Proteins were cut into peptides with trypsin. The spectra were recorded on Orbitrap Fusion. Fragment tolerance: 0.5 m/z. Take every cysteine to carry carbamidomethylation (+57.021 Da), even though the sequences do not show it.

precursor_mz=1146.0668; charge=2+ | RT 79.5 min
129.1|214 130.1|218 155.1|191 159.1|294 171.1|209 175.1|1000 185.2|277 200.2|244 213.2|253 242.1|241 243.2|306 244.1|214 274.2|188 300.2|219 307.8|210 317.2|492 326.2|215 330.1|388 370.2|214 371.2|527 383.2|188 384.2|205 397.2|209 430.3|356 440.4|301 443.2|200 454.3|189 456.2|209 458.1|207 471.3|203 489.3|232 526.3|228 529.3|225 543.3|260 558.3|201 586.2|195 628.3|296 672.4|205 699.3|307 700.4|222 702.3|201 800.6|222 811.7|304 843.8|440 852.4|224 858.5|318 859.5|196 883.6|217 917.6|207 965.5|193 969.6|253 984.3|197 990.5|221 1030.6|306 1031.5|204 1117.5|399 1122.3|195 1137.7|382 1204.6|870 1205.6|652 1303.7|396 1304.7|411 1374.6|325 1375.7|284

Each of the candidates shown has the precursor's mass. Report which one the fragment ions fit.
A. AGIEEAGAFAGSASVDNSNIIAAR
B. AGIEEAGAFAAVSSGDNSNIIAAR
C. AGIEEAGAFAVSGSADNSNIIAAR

B, i.e. AGIEEAGAFAAVSSGDNSNIIAAR.

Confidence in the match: 0.99
Fragment matches:
| m/z | ion |
|---|---|
| 129.1 | b2 |
| 175.1 | y1 |
| 242.1 | b3 |
| 300.2 | y3-NH3 |
| 317.2 | y3 |
| 371.2 | b4 |
| 430.3 | y4 |
| 526.3 | y5-NH3 |
| 543.3 | a6 or y5 |
| 628.3 | b7 |
| 699.3 | b8 |
| 858.5 | y8 |
| 859.5 | y8 13C |
| 917.6 | b10 |
| 1030.6 | y10 |
| 1031.5 | y10 13C |
| 1117.5 | y11 |
| 1204.6 | y12 |
| 1205.6 | y12 13C |
| 1303.7 | y13 |
| 1374.6 | y14 |
| 1375.7 | y14 13C |